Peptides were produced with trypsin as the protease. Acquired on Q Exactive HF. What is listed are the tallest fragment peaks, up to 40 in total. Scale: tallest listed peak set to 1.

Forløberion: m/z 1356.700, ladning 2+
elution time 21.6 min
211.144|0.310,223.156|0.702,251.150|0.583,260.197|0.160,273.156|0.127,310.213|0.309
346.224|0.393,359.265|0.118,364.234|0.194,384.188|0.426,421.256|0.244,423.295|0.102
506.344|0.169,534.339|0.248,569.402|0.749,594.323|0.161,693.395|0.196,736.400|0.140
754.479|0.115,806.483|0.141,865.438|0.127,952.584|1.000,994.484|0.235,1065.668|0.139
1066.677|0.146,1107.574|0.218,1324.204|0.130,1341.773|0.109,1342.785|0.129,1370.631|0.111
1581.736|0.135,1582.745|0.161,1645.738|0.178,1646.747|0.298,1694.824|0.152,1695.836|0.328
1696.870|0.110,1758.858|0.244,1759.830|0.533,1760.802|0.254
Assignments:
- 211.144: IP internal
- 223.156: a2
- 251.150: b2
- 260.197: y2
- 310.213: PLV internal
- 346.224: b3-H2O
- 359.265: y3
- 364.234: b3
- 384.188: PTGQ internal
- 421.256: b4
- 423.295: PLVL internal
- 506.344: a5
- 534.339: b5
- 569.402: y5
- 594.323: PTGQPL internal
- 736.400: b7
- 754.479: y7
- 865.438: b8
- 952.584: y9
- 994.484: b9
- 1065.668: y10
- 1066.677: y10 isotope
- 1107.574: b10
- 1341.773: y12
- 1342.785: y12 isotope
- 1581.736: b14-CH4SO
- 1582.745: b14-CH4SO isotope
- 1645.738: b14
- 1646.747: b14 isotope
- 1694.824: b15-CH4SO
- 1695.836: b15-CH4SO isotope
Leading candidate: HIIGISDEEIM(+15.99)DFEIPTGQPLVLK as its M+2 isotope (99%)
Share of listed intensity explained: 82%